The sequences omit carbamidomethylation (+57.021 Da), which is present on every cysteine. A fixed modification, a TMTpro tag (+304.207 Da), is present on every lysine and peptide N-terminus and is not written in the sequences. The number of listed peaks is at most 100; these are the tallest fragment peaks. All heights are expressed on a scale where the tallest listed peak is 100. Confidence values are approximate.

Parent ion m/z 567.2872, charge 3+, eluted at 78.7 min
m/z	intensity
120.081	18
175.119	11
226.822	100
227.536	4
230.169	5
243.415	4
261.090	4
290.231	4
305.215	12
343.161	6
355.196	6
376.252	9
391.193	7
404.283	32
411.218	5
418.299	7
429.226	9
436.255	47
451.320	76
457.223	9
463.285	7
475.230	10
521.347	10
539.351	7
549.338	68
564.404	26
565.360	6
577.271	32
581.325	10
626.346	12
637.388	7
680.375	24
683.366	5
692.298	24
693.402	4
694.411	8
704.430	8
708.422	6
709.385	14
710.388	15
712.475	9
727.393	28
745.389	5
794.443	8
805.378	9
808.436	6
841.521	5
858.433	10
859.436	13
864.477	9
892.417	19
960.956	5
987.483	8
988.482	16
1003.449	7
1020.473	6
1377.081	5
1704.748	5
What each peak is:
| m/z | ion |
|---|---|
| 175.119 | y1 +R |
| 391.193 | y3 +SE |
| 577.271 | y4 +W |
| 692.298 | y5 +D |
| 805.378 | y6 +I |
| 892.417 | y7 +S |
| 1020.473 | y8 +Q |
| 436.255 | b1 +M |
| 549.338 | b2 +I |
| 680.375 | b3 +M |
| 808.436 | b4 +Q |
| 1003.449 | y8-NH3 |
| 521.347 | a2 |
| 305.215 | intact tag |
Top candidate: MIMQSIDWSER
Probability correct: 99%
Competing matches: none
Mods: only the fixed ones
Chemical formula: C67[13C]7H119N17[15N]2O22S2
Precursor error: +0.2 ppm
Intensity explained: 33%
Cleavages seen: 9 of 10
Species: Bdellovibrio bacteriovorus
Stretches of unproven order: S9-E10
Probable co-eluting peptide: ASYTMEFLK [z=3] - y1 451.320, b2 463.285, y2 564.404, b3 626.346, b4 727.393, b5 858.433, b6 987.483

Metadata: Sampled organism(s): Bdellovibrio bacteriovorus HD100. Experimental condition: strain: HD100 and K-12 MG1655; material: cell pellet; genotype: wild type; medium: Ca/HEPES buffer. enzyme=trypsin. Measurements were performed with Orbitrap Fusion Lumos as the instrument.